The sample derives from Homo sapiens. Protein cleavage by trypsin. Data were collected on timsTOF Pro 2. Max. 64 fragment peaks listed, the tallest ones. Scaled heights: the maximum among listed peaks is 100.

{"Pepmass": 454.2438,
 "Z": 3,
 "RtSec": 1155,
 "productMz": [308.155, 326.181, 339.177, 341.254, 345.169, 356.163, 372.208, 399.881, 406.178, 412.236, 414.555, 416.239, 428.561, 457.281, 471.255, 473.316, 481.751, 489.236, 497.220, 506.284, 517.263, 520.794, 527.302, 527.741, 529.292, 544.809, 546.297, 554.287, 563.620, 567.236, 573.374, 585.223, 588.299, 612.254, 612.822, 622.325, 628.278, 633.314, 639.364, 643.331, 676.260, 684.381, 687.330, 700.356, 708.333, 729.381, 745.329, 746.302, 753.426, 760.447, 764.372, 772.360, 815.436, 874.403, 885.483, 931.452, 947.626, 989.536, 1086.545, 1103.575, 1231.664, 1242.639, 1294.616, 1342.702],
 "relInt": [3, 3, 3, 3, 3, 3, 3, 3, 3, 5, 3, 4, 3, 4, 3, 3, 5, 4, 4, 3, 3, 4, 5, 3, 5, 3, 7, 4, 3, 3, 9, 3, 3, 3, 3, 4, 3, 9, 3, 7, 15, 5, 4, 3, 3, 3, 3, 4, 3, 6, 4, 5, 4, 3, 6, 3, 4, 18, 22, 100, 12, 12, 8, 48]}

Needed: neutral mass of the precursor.
1359.710 Da; that is (m/z − 1.00728) times 3.

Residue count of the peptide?
11 residues long.

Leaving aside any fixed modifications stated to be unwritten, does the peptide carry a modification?
The answer is no.

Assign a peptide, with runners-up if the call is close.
{"EKNSLRSEIER": "95%"}

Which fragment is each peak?
y9 at 1103.575; y9-NH3 at 1086.545; y8 at 989.536; y10 at 1231.664; y5 at 633.314; y4 at 546.297; y7-NH3 at 885.483; b9^2 at 529.292; b5-H2O at 554.287; b7 at 815.436; y5-H2O^2 at 308.155

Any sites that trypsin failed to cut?
Missed after K2 and R6; count 2.

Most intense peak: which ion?
Peak m/z 1103.575 -> y9: the last 9 residues (NSLRSEIER), charge 1+.

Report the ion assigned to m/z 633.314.
m/z 633.314 is due to y5, that is, the last 5 residues (SEIER), charge 1+.